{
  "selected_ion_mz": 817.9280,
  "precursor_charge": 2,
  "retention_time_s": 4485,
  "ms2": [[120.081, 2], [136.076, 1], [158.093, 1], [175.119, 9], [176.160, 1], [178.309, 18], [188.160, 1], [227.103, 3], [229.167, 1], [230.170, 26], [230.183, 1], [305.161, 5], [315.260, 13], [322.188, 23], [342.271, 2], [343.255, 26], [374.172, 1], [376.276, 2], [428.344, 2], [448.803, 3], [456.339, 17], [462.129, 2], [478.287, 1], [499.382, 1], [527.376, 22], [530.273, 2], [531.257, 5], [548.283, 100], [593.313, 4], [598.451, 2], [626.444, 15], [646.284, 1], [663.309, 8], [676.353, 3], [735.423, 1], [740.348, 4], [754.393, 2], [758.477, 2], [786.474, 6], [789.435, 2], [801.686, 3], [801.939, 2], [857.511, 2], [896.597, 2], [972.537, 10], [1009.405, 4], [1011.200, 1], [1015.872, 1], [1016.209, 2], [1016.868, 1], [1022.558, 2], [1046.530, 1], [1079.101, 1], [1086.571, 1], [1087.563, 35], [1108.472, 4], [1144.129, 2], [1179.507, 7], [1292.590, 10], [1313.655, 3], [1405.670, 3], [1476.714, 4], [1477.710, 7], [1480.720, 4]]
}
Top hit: [+229.1629]-IIAVC[+57.0215]ADDPEFR (99%)
Elemental formula: C69[13C]4H116N17[15N]O22S
Calculated mass: 1633.8337 Da
Matched intensity: 81%
Source protein: Soluble inorganic pyrophosphatase 2 (PPA2, P21216)
Location: 144-155
Organism: Arabidopsis thaliana
Neutral mass: 1633.841 Da
Residues whose order the peaks leave open: P9-E10
Ion assignments: y4 at 548.283, b8 at 1087.563, b1 at 343.255, whole tag at 230.170, y2 at 322.188, b3 at 527.376, b2 at 456.339, b4 at 626.444, a1 at 315.260, b7 at 972.537, y11 at 1292.590, y1 at 175.119, y5 at 663.309, y10 at 1179.507, b5 at 786.474, y2-17 at 305.161, y4-17 at 531.257, y8 at 1009.405, y9 at 1108.472, internal PE at 227.103, b10 at 1313.655, a2 at 428.344, b6 at 857.511, y4-18 at 530.273, internal C[+57.0215]ADD at 462.129, a5 at 758.477, immonium F at 120.081, a4 at 598.451, internal PEF at 374.172, a3 at 499.382, y1-17 at 158.093, y5-17 at 646.284

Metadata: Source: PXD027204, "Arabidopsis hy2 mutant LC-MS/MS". The sample material stems from Arabidopsis thaliana. Recorded for this sample: strain: Col-4; material: seedlings; genotype: wild type; medium: half-strength Murashige and Skoog, 1% sucrose, agar; fraction: 5. The protease here was trypsin. For these measurements the instrument was Orbitrap Fusion Lumos and fragmentation was done by HCD.